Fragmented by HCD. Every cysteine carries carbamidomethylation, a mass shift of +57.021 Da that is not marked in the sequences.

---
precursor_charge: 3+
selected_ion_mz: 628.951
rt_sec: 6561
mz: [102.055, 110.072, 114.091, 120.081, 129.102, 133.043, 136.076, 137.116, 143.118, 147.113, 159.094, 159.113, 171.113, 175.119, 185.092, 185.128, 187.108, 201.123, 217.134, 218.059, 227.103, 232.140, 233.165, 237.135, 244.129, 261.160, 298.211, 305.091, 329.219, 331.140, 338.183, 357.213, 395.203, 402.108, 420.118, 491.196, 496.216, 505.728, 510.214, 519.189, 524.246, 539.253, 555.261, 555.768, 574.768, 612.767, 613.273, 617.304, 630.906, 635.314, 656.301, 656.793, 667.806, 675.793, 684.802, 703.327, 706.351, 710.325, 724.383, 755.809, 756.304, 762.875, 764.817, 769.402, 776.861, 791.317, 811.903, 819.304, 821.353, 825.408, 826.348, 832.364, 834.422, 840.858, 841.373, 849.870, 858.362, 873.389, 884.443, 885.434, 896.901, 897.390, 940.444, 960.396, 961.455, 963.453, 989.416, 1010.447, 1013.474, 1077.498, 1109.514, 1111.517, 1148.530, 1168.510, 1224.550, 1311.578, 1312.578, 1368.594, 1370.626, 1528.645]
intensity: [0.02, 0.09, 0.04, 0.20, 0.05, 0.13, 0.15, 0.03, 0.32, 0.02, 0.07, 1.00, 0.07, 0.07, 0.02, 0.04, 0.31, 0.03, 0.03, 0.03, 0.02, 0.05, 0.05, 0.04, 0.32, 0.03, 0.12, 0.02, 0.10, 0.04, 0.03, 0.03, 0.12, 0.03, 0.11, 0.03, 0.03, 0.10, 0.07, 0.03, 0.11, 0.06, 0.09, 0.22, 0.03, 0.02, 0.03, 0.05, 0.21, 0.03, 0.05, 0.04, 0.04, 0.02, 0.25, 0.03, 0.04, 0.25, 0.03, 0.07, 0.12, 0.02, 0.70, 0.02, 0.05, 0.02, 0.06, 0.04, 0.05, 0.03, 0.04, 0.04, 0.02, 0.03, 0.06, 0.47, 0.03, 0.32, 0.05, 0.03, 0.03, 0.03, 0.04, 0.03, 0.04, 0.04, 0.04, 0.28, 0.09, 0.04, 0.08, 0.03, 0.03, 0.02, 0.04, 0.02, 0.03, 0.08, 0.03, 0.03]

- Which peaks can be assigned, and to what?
  a2 (159.113); y12^2 (764.817); y14^2 (849.870); y6 (873.389); int GI-28 (143.118); b3 (244.129); b2 (187.108); y7 (1010.447); y11^2 (684.802); y5 (710.325); imm Y (136.076); imm C(cam) (133.043); y3 (395.203); y12-17^2 (756.304); y4 (524.246); int CGSD (420.118); a4 (329.219); y7^2 (505.728); imm H (110.072); y8^2 (555.261); y11 (1368.594); y8 (1109.514); y1 (175.119); int GI (171.113); imm W (159.094); y12-18^2 (755.809); y2 (232.140); y13^2 (821.353); y9 (1224.550); int VH (237.135); b4 (357.213); int CG (218.059); y14-18^2 (840.858); y10 M+1 (1312.578); y10 (1311.578); imm E (102.055); int CGS (305.091); y11-18^2 (675.793)

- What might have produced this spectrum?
  SVGICGSDVHYWEYGR - 99%

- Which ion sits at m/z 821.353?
  Peak m/z 821.353 -> y13^2: the last 13 residues (ICGSDVHYWEYGR), charge 2+.